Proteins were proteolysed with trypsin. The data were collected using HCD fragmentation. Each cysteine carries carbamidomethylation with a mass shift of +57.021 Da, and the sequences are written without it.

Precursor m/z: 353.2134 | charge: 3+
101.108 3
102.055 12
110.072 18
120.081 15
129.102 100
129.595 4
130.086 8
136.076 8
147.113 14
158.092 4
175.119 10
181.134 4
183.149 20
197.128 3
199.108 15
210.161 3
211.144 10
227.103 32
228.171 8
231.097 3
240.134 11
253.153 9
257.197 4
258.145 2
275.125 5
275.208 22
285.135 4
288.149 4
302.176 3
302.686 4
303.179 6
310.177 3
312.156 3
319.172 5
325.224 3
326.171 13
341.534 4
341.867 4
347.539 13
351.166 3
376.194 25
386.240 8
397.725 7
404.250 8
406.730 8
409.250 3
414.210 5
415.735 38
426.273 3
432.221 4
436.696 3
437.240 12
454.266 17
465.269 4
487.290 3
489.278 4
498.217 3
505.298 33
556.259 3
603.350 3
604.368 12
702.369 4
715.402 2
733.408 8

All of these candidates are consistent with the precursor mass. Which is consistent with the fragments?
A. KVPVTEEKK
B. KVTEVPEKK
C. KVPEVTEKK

C = KVPEVTEKK.

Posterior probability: 0.99
What each peak is: y1 = 147.113; y2 = 275.208; y3 = 404.250; y4 = 505.298; y4^2+ = 253.153; y5 = 604.368; y5^2+ = 302.686; y6 = 733.408; y7^2+ = 415.735; y8^2+ = 465.269; b2 = 228.171; b3 = 325.224; b4 = 454.266; y1-H2O = 129.102; y1-NH3 = 130.086; y2-H2O = 257.197; y2-NH3^2+ = 129.595; y3-H2O = 386.240; y4-H2O = 487.290; y6-H2O = 715.402; y7-H2O^2+ = 406.730; b2-H2O = 210.161; b2-NH3 = 211.144; b4-NH3 = 437.240; a1 = 101.108; a4 = 426.273; parent-NH3^3+ = 347.539; internal VP = 197.128; internal PE-CO = 199.108; internal PE = 227.103; internal TE = 231.097; internal EK-H2O = 240.134; internal EK = 258.145; internal VPE = 326.171; internal PEVTE = 556.259; immonium E = 102.055